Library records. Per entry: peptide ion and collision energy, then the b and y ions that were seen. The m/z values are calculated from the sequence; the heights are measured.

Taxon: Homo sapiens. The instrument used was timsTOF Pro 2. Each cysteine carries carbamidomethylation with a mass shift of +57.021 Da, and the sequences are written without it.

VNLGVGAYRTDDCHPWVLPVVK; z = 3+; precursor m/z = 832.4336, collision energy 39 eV
mz 384.224 | relInt 250 | annotation b4
mz 442.302 | relInt 145 | annotation y4
mz 469.297 | relInt 704 | annotation y8 2+
mz 483.293 | relInt 518 | annotation b5
mz 516.285 | relInt 651 | annotation b10 2+
mz 555.386 | relInt 436 | annotation y5
mz 617.842 | relInt 750 | annotation y10 2+
mz 654.455 | relInt 401 | annotation y6
mz 675.355 | relInt 320 | annotation y11 2+
mz 711.328 | relInt 732 | annotation b13 2+
mz 779.857 | relInt 628 | annotation b14 2+
mz 840.534 | relInt 494 | annotation y7
mz 937.587 | relInt 488 | annotation y8
mz 970.957 | relInt 854 | annotation b17 2+
mz 978.493 | relInt 297 | annotation y16 2+
mz 1007.004 | relInt 372 | annotation y17 2+
mz 1027.499 | relInt 546 | annotation b18 2+
mz 1085.049 | relInt 459 | annotation y19 2+
mz 1125.560 | relInt 918 | annotation b20 2+
mz 1141.591 | relInt 1000 | annotation y20 2+
mz 1146.590 | relInt 483 | annotation b11
mz 1175.094 | relInt 459 | annotation b21 2+
mz 1234.677 | relInt 326 | annotation y10
mz 1261.617 | relInt 395 | annotation b12
mz 1349.703 | relInt 506 | annotation y11
mz 1421.648 | relInt 186 | annotation b13

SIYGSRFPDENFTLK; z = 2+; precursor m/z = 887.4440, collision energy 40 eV
mz 260.197 | relInt 469 | annotation y2
mz 361.245 | relInt 475 | annotation y3
mz 664.341 | relInt 194 | annotation b6
mz 751.398 | relInt 1000 | annotation y6
mz 963.478 | relInt 781 | annotation y8
mz 1023.489 | relInt 425 | annotation b9
mz 1152.532 | relInt 162 | annotation b10
mz 1266.575 | relInt 144 | annotation b11
mz 1413.643 | relInt 425 | annotation b12

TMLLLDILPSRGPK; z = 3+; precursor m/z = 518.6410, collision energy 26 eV
mz 233.095 | relInt 439 | annotation b2
mz 346.180 | relInt 482 | annotation b3
mz 377.732 | relInt 581 | annotation y7 2+
mz 434.274 | relInt 43 | annotation y8 2+
mz 491.788 | relInt 372 | annotation y9 2+
mz 544.320 | relInt 221 | annotation y5
mz 548.330 | relInt 1000 | annotation y10 2+
mz 604.872 | relInt 597 | annotation y11 2+
mz 641.373 | relInt 419 | annotation y6
mz 661.414 | relInt 569 | annotation y12 2+
mz 687.375 | relInt 403 | annotation b6
mz 726.934 | relInt 324 | annotation y13 2+
mz 754.457 | relInt 198 | annotation y7
mz 800.459 | relInt 289 | annotation b7
mz 867.541 | relInt 253 | annotation y8
mz 982.568 | relInt 150 | annotation y9
mz 1095.652 | relInt 134 | annotation y10